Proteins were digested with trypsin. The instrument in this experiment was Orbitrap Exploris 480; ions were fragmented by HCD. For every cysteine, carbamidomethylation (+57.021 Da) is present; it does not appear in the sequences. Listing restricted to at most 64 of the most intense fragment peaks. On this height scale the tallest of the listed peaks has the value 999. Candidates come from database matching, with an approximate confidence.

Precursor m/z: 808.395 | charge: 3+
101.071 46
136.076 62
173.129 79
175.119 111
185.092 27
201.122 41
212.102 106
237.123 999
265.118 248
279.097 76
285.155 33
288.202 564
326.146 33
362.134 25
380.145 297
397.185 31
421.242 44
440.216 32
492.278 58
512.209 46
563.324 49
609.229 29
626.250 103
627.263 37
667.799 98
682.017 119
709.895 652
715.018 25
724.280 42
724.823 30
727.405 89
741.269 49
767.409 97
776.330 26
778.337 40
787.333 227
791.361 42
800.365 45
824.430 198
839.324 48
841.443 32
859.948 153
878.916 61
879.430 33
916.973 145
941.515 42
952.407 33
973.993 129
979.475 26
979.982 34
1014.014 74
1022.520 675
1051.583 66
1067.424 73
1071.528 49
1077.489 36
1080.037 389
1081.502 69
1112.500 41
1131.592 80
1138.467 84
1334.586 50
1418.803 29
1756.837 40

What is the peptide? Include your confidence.
TYDPNNANDPNRPLNPNLDLR (confidence 0.99)

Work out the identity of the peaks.
imm Y = 136.08, y1 = 175.12, internal PN = 212.10, a2 = 237.12, b2 = 265.12, internal YD = 279.10, y2 = 288.20, internal PNN = 326.15, b3-H2O = 362.13, b3 = 380.15, internal PNNA = 397.19, internal PNLD = 440.22, internal PNNAND = 626.25, y18^3+ = 682.02, y12^2+ = 709.90, y6 = 727.41, y13^2+ = 767.41, b7 = 776.33, y14^2+ = 824.43, y7 = 841.44, y15^2+ = 859.95, y16^2+ = 916.97, y17^2+ = 973.99, y18-NH3^2+ = 1014.01, y18^2+ = 1022.52, y9 = 1051.58, y19-NH3^2+ = 1071.53, y19^2+ = 1080.04